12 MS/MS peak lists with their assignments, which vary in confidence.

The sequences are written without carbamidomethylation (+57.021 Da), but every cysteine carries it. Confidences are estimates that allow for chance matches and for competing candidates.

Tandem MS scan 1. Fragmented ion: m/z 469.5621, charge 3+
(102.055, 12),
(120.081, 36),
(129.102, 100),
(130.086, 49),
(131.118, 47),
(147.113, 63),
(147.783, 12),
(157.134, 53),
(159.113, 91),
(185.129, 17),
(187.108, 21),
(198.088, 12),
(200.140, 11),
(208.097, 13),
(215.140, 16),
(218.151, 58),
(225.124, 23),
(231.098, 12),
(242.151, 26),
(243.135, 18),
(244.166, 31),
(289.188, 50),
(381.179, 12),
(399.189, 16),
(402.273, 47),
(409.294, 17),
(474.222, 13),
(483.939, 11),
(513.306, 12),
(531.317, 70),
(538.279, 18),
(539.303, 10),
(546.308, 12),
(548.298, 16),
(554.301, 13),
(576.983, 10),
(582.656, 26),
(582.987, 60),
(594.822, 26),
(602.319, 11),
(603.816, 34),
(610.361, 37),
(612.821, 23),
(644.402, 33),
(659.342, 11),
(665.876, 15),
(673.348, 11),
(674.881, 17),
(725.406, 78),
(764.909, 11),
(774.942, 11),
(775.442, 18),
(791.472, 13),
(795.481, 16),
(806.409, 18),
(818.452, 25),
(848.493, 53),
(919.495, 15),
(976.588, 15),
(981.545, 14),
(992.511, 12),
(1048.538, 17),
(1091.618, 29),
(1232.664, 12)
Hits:
* LFS[+79.9663]REYELAAK - 75%
* LFSREY[+79.9663]ELAAK - 25%
Assignments for the first candidate:
y(1): 147.11
y(2): 218.15
y(3): 289.19
y(4): 402.27
y(5): 531.32
y(1)-H2O: 129.10
y(1)-NH3: 130.09
y(2)-H2O: 200.14
y(5)-H2O: 513.31
y(9)-H3PO4: 1048.54
immonium E: 102.06
immonium F: 120.08

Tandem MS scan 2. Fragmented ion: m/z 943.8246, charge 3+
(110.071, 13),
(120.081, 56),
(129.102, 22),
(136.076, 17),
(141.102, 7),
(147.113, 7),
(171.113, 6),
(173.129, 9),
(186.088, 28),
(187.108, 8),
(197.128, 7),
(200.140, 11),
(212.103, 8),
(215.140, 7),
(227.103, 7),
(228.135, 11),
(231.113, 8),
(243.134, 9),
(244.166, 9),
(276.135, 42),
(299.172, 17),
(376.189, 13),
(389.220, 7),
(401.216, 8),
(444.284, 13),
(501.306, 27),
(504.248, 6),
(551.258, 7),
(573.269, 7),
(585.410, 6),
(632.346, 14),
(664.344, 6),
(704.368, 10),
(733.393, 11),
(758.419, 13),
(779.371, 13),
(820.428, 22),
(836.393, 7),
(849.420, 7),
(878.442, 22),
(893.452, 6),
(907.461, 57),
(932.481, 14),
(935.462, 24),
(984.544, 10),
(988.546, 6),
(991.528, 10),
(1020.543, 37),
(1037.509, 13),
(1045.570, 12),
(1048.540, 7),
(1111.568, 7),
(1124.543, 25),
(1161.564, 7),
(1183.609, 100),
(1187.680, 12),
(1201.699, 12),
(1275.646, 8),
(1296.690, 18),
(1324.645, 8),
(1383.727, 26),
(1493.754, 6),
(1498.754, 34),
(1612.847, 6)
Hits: no reliable match

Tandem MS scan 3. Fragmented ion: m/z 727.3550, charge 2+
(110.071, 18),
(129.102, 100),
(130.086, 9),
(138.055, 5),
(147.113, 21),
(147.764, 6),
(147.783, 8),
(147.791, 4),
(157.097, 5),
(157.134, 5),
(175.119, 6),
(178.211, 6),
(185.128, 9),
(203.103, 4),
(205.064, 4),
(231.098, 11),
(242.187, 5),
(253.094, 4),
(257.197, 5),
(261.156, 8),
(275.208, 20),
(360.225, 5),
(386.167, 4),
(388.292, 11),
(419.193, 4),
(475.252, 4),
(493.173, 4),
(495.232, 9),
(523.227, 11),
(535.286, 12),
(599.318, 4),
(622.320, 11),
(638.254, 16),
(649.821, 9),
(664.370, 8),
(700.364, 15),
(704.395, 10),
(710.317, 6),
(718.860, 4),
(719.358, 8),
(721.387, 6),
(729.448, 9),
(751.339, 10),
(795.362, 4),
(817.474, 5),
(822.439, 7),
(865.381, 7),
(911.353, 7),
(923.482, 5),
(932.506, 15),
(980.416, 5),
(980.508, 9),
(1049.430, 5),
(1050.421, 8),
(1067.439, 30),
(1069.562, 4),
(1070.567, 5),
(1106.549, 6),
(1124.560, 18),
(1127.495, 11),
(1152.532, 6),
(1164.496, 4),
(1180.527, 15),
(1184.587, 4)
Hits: no peptide assigned

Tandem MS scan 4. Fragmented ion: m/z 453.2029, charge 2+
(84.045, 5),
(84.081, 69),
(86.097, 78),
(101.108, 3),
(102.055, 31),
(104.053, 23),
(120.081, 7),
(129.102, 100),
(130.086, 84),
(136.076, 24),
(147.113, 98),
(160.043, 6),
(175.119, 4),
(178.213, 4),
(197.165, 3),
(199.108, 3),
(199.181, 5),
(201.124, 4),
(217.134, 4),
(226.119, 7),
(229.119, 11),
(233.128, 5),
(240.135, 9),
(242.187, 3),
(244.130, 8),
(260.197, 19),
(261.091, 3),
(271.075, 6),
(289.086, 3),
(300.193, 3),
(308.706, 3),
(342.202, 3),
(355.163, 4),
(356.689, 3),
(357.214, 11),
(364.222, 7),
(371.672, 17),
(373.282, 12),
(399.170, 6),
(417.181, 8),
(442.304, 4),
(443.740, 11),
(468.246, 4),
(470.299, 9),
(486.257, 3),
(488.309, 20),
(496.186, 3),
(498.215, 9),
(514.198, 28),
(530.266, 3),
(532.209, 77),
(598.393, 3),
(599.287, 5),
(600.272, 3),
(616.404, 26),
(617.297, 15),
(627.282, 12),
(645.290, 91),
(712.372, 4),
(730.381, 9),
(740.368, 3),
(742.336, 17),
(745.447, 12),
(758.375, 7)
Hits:
* YS[+79.9663]SDIIK - 90%
* YSS[+79.9663]DIIK - 10%
Assignments for the first candidate:
y(1): 147.11
y(2): 260.20
y(3): 373.28
y(4): 488.31
y(6): 742.34
y(6)(2+): 371.67
y(1)-H2O: 129.10
y(1)-NH3: 130.09
y(2)-H2O: 242.19
y(4)-H2O: 470.30
internal DII: 342.20
immonium K-NH3: 84.08
immonium L/I: 86.10
immonium K: 101.11
immonium Y: 136.08

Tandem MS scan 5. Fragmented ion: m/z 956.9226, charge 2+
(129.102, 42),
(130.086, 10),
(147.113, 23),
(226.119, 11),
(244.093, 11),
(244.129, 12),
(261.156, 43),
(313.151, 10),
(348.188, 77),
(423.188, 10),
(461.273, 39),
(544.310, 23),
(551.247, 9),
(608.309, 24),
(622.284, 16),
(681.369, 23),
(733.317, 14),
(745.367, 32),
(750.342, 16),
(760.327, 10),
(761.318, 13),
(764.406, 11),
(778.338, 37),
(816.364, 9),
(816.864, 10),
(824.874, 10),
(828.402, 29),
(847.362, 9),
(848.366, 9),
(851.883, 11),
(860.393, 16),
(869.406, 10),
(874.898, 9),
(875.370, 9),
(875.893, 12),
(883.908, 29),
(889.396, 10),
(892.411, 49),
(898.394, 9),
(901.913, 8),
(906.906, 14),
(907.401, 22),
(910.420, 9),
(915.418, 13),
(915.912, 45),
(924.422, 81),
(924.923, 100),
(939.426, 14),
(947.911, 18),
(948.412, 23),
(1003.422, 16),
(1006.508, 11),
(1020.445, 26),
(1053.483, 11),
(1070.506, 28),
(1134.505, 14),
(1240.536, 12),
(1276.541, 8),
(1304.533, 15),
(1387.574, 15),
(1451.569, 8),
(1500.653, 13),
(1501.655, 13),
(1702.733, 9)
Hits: no peptide assigned

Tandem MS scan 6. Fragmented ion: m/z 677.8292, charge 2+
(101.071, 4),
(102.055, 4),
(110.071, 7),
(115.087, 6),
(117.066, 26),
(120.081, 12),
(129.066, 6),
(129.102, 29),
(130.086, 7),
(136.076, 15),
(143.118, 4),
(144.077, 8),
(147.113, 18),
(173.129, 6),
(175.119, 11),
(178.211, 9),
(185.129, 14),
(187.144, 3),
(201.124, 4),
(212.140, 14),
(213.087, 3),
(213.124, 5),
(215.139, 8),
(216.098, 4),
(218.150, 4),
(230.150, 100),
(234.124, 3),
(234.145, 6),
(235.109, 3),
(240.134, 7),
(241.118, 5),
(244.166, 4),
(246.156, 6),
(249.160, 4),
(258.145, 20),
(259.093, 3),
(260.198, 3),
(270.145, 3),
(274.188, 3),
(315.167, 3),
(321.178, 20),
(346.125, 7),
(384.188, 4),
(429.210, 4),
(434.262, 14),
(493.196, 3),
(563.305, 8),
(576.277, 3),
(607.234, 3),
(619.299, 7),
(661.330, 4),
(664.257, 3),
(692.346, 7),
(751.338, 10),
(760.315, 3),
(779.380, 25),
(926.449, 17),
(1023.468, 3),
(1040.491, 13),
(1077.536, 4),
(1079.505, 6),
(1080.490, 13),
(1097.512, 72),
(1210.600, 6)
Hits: no confident match

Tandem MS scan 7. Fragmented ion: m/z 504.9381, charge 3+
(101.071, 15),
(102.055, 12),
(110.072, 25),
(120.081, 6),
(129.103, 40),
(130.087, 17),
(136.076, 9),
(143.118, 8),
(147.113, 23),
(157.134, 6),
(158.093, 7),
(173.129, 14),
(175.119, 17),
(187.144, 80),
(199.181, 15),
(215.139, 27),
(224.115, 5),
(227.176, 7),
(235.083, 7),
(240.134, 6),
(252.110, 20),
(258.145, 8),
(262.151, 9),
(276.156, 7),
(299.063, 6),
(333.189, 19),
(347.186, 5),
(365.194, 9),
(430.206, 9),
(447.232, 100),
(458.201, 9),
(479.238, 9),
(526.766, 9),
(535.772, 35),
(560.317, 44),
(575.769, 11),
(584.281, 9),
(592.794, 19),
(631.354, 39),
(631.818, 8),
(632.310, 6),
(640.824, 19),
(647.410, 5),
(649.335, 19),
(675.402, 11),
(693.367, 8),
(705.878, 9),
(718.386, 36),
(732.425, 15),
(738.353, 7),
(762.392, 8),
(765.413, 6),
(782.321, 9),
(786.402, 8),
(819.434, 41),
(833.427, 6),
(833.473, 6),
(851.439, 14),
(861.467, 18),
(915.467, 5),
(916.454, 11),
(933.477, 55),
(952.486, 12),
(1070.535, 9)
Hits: not identified

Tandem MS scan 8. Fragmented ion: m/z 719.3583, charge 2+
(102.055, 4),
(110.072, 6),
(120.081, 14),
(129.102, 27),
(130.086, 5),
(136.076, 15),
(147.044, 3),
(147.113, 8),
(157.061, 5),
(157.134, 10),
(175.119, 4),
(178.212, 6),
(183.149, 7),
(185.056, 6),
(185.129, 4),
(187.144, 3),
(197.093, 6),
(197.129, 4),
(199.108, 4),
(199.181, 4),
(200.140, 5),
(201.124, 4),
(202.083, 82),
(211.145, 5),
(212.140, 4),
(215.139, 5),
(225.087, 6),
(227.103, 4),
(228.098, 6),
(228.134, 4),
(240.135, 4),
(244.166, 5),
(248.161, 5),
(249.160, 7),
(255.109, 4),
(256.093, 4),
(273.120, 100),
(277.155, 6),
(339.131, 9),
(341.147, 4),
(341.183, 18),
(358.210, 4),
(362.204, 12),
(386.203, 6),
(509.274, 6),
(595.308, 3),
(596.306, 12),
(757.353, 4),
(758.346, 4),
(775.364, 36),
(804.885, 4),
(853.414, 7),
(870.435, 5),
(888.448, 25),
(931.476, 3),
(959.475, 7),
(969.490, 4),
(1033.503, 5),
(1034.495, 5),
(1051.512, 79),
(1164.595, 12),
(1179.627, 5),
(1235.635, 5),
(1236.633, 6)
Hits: none found

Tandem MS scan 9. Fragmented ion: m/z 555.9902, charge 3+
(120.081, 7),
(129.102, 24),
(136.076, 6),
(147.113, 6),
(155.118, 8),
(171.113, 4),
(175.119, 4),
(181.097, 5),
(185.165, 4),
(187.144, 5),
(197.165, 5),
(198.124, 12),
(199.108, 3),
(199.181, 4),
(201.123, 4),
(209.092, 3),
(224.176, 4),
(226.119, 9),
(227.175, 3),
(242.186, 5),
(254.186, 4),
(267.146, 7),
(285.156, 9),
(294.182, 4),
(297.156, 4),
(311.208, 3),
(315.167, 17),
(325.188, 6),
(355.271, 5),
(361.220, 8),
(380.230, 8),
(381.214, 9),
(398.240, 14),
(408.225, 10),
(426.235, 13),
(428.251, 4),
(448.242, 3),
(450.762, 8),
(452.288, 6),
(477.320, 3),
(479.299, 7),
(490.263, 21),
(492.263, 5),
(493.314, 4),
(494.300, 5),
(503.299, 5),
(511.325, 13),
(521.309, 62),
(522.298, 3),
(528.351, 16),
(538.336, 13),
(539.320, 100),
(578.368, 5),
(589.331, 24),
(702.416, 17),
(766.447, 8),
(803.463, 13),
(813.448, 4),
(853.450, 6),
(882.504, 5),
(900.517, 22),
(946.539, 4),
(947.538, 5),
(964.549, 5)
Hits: no confident match

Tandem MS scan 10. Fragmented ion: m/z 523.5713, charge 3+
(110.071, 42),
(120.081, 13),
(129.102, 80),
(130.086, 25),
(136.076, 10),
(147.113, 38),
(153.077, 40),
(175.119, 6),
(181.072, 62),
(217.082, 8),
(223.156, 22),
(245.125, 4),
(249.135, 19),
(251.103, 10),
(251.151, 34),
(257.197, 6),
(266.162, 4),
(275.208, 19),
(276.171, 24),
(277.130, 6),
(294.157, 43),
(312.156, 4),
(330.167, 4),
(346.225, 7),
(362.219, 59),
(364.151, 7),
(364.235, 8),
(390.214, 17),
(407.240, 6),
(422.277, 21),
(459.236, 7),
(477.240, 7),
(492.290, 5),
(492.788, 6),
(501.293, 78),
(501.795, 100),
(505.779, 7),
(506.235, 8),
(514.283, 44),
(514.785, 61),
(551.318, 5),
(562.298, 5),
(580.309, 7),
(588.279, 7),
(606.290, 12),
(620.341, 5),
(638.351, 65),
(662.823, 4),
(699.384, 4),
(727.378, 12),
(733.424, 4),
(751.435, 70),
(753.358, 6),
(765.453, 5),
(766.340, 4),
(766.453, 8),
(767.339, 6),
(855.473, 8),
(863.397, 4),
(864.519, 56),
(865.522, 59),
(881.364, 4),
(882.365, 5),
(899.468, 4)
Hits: no peptide assigned

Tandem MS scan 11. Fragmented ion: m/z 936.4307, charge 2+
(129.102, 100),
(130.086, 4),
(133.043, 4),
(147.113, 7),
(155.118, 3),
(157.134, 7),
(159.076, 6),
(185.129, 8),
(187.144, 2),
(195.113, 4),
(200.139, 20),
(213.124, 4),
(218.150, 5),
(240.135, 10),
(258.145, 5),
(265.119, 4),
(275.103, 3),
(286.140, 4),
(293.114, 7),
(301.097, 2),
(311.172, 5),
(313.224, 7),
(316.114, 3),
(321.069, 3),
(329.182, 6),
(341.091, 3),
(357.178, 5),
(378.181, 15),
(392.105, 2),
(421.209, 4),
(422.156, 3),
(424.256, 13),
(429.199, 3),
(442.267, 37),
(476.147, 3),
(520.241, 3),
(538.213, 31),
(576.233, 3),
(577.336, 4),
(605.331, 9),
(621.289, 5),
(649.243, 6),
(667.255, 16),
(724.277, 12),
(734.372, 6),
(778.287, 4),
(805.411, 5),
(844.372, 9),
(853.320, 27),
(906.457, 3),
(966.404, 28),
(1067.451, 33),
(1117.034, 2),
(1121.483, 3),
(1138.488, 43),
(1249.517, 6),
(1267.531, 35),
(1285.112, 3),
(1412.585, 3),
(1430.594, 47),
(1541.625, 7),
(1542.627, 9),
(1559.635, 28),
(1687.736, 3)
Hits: none found

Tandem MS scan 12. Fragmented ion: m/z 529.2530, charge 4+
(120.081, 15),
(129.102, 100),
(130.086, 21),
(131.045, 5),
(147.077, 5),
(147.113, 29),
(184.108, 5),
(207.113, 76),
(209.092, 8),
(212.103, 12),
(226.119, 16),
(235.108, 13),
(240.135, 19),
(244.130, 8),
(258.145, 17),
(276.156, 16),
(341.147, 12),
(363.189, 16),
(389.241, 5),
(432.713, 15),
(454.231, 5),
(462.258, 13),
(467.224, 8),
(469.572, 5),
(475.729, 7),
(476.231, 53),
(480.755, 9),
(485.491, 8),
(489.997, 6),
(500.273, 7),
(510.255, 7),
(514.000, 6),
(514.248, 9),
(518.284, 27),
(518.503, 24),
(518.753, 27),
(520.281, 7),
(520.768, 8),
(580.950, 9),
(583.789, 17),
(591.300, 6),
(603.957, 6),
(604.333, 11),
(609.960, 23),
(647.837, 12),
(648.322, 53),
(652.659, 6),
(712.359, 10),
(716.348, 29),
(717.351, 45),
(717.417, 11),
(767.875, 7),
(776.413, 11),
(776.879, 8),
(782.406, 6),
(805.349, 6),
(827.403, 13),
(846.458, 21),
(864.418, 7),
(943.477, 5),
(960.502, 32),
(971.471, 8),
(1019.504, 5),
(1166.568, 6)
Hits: unknown

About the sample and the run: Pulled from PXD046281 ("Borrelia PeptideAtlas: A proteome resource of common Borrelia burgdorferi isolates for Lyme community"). The sample originates from Borreliella burgdorferi. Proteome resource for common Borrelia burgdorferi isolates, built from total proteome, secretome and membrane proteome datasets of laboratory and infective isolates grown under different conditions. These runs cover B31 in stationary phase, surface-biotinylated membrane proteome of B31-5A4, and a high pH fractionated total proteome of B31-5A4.